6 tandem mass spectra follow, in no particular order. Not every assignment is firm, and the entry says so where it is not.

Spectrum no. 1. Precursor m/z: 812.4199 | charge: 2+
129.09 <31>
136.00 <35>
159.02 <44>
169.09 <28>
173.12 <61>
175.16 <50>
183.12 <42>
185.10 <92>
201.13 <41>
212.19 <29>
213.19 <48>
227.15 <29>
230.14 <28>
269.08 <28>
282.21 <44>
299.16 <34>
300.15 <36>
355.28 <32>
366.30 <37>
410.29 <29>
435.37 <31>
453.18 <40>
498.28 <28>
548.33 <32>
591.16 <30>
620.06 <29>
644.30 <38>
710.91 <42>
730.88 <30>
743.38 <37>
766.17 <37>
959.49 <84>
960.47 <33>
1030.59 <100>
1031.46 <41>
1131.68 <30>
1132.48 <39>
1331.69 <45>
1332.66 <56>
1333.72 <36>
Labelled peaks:
| m/z | ion |
|---|---|
| 175.16 | y1 +R |
| 644.30 | y5 |
| 743.38 | y6 +V |
| 959.49 | y8 +CL |
| 1030.59 | y9 +A |
| 1131.68 | y10 +T |
| 213.19 | b2 +VI |
| 282.21 | b3-H3PO4 |
| 185.10 | a2 |
| 960.47 | y8 isotope |
| 1031.46 | y9 isotope |
Peptide call: VIS(+79.97)LTACLVNQNLR (good); or VISLT(+79.97)ACLVNQNLR (speculative)
Localization is not certain.
PTMs: phosphorylation on S3; Measured neutral mass: 1622.825 Da

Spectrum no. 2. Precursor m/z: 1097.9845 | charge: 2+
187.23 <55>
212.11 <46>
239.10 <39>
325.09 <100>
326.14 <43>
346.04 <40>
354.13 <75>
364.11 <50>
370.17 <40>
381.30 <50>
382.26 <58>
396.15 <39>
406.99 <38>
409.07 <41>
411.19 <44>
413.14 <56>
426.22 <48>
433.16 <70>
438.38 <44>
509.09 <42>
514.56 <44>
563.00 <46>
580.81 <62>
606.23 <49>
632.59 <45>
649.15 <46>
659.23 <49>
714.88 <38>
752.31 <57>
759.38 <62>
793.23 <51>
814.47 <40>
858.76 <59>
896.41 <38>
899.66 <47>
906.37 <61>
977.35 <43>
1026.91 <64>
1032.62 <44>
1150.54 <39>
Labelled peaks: none made
Peptide call: no reliable match
Measured neutral mass: 2193.954 Da

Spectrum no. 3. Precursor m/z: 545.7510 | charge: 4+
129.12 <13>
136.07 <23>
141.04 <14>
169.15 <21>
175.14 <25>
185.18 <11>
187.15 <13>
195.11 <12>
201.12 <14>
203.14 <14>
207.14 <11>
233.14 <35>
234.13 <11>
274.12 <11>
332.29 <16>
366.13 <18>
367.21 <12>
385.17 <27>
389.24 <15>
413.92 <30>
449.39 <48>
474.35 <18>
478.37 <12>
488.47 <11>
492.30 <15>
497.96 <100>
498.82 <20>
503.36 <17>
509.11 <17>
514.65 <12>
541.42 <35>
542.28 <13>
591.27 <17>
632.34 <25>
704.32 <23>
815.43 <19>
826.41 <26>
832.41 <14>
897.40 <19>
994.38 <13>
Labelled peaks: none made
Peptide call: no confident match
Measured neutral mass: 2178.975 Da

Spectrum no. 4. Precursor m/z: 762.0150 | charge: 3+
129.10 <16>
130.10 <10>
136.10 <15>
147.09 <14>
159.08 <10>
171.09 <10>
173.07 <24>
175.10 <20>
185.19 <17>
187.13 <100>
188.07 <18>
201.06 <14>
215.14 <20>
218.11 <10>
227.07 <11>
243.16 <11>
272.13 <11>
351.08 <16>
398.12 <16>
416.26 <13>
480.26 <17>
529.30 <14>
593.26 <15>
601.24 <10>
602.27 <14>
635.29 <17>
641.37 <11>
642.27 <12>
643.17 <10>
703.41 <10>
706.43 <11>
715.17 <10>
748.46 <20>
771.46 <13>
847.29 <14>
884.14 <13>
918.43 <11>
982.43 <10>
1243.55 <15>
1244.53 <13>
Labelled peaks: none made
Peptide call: no confident match
Measured neutral mass: 2283.023 Da

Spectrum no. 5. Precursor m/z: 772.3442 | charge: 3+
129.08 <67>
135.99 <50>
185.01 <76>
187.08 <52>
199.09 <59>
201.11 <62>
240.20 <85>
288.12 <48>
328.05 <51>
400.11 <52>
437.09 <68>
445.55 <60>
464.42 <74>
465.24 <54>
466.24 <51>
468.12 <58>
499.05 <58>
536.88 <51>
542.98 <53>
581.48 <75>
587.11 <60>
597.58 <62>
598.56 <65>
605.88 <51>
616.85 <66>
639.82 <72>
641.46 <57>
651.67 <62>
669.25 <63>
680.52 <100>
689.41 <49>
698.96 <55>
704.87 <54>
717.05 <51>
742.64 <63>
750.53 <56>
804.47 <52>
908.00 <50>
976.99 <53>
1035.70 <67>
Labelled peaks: none made
Peptide call: not identified
Measured neutral mass: 2314.011 Da

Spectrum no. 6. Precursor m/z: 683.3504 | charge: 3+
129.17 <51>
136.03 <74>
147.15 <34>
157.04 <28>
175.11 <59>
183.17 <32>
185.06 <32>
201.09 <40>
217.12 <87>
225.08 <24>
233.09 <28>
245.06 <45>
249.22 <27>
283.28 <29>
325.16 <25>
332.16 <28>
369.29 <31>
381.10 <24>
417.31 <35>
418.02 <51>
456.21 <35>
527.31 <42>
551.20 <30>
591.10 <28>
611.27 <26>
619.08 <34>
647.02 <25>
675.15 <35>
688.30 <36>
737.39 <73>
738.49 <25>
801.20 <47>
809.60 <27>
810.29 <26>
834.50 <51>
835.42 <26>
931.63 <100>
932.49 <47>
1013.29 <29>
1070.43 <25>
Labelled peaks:
| m/z | ion |
|---|---|
| 175.11 | y1 +R |
| 456.21 | y4 +PLA |
| 527.31 | y5 +A |
| 737.39 | y7 +PI |
| 369.29 | y7++ |
| 834.50 | y8 +P |
| 931.63 | y9 +P |
| 245.06 | b2 +PF |
| 332.16 | b3 +S |
| 157.04 | y1-H2O |
| 217.12 | a2 |
| 611.27 | a6 |
| 810.29 | y15++ or y16-H3PO4++ |
| 738.49 | y7 isotope |
| 835.42 | y8 isotope |
| 932.49 | y9 isotope |
Peptide call: PFSPPIHSSS(+79.97)PPPIAPLAR (fair); or PFSPPIHS(+79.97)SSPPPIAPLAR (speculative); or PFSPPIHSS(+79.97)SPPPIAPLAR (speculative)
Localization is not certain.
Measured neutral mass: 2047.029 Da

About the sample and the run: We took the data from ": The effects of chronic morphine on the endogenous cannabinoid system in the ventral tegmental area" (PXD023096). Sample: Rattus norvegicus. Instrument used: Orbitrap Fusion Lumos. Fragment masses are of low resolution, good to about 0.5 m/z.